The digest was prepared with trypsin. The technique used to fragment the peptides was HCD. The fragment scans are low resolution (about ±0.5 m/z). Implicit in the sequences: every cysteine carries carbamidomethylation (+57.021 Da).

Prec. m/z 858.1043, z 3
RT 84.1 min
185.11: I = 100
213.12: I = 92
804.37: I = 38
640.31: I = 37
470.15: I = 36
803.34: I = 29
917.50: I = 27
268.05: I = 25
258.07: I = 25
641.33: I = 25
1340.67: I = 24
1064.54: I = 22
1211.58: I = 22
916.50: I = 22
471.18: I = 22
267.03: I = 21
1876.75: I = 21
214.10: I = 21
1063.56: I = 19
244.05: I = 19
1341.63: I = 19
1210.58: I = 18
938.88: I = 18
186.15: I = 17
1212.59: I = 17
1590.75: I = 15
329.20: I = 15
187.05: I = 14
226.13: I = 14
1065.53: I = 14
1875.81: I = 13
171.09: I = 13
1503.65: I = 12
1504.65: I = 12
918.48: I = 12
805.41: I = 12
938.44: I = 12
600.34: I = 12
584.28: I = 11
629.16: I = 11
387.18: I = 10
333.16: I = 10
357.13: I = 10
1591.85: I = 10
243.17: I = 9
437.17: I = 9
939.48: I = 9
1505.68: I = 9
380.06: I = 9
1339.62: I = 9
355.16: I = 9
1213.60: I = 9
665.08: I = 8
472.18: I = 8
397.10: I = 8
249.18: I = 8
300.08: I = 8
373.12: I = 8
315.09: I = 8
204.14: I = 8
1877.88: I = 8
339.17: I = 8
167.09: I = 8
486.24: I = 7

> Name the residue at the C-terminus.
The residue is lysine (K).

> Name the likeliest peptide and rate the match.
{"VLVSGLEPSTSYEFFLYGLHEGK": "firm, 99%"}

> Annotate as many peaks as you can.
- 204.14: y2 +GK
- 333.16: y3 +E
- 167.09: y3(2+)
- 470.15: y4 +H
- 640.31: y6 +GL
- 803.34: y7 +Y
- 916.50: y8 +L
- 1063.56: y9 +F
- 1210.58: y10 +F
- 1339.62: y11 +E
- 938.44: y16(2+)
- 213.12: b2 +VL
- 315.09: y3-18
- 185.11: a2

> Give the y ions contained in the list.
y2, y3, y4, y6, y7, y8, y9, y10, y11 and y16.